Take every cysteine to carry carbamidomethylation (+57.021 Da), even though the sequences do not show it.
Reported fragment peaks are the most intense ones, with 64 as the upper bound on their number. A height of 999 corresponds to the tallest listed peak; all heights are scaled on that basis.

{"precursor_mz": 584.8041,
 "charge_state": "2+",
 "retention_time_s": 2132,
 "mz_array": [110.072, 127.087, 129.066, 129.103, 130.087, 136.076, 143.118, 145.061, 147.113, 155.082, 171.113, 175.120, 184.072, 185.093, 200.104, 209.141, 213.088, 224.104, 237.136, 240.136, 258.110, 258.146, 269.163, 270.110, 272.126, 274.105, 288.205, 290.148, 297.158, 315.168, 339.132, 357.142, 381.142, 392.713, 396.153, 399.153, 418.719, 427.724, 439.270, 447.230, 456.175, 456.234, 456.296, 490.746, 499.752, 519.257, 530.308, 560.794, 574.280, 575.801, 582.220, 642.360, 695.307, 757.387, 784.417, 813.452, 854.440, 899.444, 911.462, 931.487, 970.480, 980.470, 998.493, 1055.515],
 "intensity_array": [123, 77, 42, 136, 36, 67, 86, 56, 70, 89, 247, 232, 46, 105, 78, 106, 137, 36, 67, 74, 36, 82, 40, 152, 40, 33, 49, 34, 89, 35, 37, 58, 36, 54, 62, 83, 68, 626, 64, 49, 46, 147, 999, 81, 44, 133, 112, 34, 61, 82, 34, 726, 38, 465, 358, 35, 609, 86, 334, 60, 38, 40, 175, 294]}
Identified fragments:
- 175.120: y(1) +R
- 288.205: y(2) +I
- 456.296: y(4) +PA
- 642.360: y(6) +GE
- 757.387: y(7) +D
- 854.440: y(8) +P
- 427.724: y(8)++
- 911.462: y(9) +G
- 456.234: y(9)++
- 998.493: y(10) +S
- 499.752: y(10)++
- 1055.515: y(11) +G
- 171.113: b(2) +LG
- 258.146: b(3) +S
- 315.168: b(4) +G
- 439.270: y(4)-NH3
- 418.719: y(8)-H2O++
- 447.230: y(9)-H2O++
- 490.746: y(10)-H2O++
- 519.257: y(11)-H2O++
- 240.136: b(3)-H2O
- 297.158: b(4)-H2O
- 695.307: b(8)-H2O
- 143.118: a(2)
- 575.801: parent-H2O++
- 127.087: internal GP-CO
- 145.061: internal GS
- 155.082: internal GP
- 185.093: internal PD-CO
- 213.088: internal PD
- 270.110: internal GPD
- 357.142: internal SGPD
- 399.153: internal PDGE
Candidate: LGSGPDGEPAIR
Reliability: 99%
Also possible: -
Modified residues: none; Chemical formula: C49H81N15O18; Calculated mass: 1167.5884 Da; Precursor error: +4.5 ppm; Share of listed intensity explained: 76%; Bond coverage: 9 of 11; Protein: Protein kinase C (PRKCG, A0A6J2EYF8); Species: Zalophus californianus; Neutral mass: 1167.594 Da

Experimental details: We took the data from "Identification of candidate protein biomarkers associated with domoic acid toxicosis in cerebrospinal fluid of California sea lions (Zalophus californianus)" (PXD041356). Sample organism: Zalophus californianus. Sample details: material: cerebrospinal fluid; setting: stranded animals in rehabilitation, collected post-mortem. The protein sample was treated with trypsin for digestion. Data were collected on Orbitrap Fusion Lumos.